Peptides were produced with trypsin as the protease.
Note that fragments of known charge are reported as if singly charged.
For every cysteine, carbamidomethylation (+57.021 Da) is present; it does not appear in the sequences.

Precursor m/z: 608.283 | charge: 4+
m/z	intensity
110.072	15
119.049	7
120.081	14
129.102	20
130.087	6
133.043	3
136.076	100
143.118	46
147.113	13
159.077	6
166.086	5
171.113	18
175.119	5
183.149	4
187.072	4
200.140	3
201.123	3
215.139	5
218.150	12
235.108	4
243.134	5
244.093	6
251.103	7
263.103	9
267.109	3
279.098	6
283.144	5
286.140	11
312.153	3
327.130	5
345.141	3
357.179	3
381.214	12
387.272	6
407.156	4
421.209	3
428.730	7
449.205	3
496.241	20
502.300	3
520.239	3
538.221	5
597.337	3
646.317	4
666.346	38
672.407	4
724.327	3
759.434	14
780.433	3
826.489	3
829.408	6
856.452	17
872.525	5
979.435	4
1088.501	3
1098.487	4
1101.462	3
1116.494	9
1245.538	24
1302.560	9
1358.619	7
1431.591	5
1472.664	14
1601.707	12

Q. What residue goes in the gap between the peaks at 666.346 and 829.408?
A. The distance between the peaks is 163.062, which fits the residue mass of tyrosine (Y), 163.063.

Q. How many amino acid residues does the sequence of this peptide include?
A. Length: 21 residues.

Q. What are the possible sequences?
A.
#1 AVSDKDDFTHELNEYGIDYAK | confident

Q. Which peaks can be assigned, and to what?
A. 110.072 H immonium, 120.081 F immonium, 129.102 y1-H2O, 130.087 y1-NH3, 136.076 Y immonium, 143.118 a2, 147.113 y1, 171.113 b2, 200.140 y2-H2O, 201.123 y2-NH3, 215.139 internal-EL-CO, 218.150 y2, 235.108 internal-YA, 243.134 internal-EL, 244.093 internal-NE, 251.103 internal-DY-CO, 263.103 internal-DF, 267.109 internal-HE, 279.098 internal-DY, 286.140 internal-GID, 357.179 internal-ELN, 381.214 y3, 407.156 internal-NEY, 449.205 internal-YGID, 496.241 y4, 520.239 internal-LNEY, 666.346 y6, 829.408 y7, 979.435 b9, 1088.501 a10, 1098.487 b10-H2O, 1116.494 b10, 1245.538 b11, 1358.619 b12, 1472.664 b13, 1601.707 b14

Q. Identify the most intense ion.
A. m/z 136.076 represents Y immonium, namely the immonium ion of tyrosine.

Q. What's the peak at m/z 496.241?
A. It is y4 at m/z 496.241: the last 4 residues (DYAK), charge 1+.

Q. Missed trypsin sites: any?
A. Yes: after K5 (1 in all).

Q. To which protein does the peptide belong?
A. Protein disulfide-isomerase (LOC118272081, A0A9R0D8G2, Spodoptera frugiperda), residues 290 to 310; it is shared, with other genes numbering 2.